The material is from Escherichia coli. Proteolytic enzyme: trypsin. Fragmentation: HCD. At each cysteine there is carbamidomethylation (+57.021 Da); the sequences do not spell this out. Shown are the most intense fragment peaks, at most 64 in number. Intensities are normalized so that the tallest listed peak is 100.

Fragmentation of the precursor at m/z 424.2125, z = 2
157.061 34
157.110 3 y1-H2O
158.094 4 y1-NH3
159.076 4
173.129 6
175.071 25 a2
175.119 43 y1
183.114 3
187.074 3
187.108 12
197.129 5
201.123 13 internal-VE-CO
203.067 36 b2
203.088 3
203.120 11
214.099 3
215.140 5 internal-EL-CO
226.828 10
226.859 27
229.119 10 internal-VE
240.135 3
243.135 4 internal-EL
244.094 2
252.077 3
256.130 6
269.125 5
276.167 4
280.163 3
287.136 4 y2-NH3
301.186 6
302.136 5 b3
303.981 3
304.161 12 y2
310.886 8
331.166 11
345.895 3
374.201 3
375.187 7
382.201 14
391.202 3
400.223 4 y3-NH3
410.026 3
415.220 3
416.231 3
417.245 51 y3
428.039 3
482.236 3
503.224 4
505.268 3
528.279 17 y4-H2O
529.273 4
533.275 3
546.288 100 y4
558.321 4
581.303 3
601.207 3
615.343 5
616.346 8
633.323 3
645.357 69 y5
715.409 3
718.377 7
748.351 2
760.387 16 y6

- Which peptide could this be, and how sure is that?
    SDVELER, secure

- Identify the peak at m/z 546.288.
  At m/z 546.288: y4, corresponding to the last 4 residues (ELER), charge 1+.